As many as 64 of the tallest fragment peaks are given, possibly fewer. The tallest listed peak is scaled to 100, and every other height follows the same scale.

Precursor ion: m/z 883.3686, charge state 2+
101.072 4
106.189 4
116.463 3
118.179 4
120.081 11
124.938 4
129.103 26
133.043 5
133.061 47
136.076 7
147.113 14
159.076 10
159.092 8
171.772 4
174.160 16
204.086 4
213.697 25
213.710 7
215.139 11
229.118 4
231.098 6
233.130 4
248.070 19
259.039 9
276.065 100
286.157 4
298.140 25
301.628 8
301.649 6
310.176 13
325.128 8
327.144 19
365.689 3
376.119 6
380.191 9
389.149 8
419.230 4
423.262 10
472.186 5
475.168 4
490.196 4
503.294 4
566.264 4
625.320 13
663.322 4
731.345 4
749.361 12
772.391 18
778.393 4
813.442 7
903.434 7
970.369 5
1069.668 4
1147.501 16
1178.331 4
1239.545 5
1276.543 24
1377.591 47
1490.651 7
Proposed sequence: DC(+57.02)ITEDEMFSDIYK
Match confidence: 0.99
Modified residues: carbamidomethylation on C2
Molecular formula: C75H112N16O29S2
Calculated mass: 1764.7223 Da
Matched intensity: 55%
Backbone bonds with an ion: 10 of 13
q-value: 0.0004
Protein: Translationally-controlled tumor protein homolog (tpt1, Q7ZYF2)
Residues: 6-19
Ion assignments: b2 = 276.065 | y11 = 1377.591 | y1-18 = 129.103 | y10 = 1276.543 | a2 = 248.070 | y6 = 772.391 | y9 = 1147.501 | y1 = 147.113 | y5 = 625.320 | y2 = 310.176 | IT internal = 215.139 | imm F = 120.081 | y3 = 423.262 | b3 = 389.149 | y7 = 903.434 | imm Y = 136.076 | TE internal = 231.098 | DEM internal = 376.119 | b4-18 = 472.186 | imm C(cam) = 133.043 | TEDE internal = 475.168 | b4 = 490.196 | DI internal = 229.118

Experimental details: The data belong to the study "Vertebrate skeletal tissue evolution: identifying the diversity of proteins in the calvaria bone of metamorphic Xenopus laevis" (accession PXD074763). Origin (species): Xenopus laevis. The sample: material: calvaria bone (frontoparietal); time: stage NF60 (metamorphic tadpole). Digestion of the proteins employed trypsin. Tandem mass spectra were obtained on Q Exactive HF-X. Peaks come from MaxQuant's processed lists, in which most multiply charged fragments are given as 1+.